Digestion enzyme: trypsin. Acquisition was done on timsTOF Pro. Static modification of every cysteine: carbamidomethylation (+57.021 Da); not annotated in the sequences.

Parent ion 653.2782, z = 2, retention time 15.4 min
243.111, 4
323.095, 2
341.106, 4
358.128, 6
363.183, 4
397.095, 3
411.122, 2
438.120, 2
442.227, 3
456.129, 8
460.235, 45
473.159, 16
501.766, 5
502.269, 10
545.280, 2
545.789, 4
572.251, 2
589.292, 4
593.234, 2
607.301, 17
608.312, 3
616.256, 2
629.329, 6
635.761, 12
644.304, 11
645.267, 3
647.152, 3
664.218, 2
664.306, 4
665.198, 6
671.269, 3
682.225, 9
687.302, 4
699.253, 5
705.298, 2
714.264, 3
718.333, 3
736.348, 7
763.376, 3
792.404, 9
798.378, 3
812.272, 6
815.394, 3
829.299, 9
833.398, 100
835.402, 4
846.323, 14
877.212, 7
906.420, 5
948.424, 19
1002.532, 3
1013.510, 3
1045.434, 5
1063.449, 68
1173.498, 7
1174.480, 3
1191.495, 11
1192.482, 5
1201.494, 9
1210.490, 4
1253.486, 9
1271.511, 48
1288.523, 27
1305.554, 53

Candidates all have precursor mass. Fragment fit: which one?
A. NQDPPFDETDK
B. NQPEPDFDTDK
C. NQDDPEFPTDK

The answer is C, NQDDPEFPTDK. Ion types: b and y; matched: 5 for A, 4 for B and 12 for C.

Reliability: near certain
Fragment annotation: 363.18 y3; 460.24 y4; 607.30 y5; 736.35 y6; 833.40 y7; 948.42 y8; 1063.45 y9; 1191.50 y10; 243.11 b2; 358.13 b3; 473.16 b4; 699.25 b6; 846.32 b7; 442.23 y4-18; 589.29 y5-18; 718.33 y6-18; 815.39 y7-18; 1045.43 y9-18; 1173.50 y10-18; 1174.48 y10-17; 341.11 b3-17; 456.13 b4-17; 682.23 b6-17; 829.30 b7-17; 1305.55 parent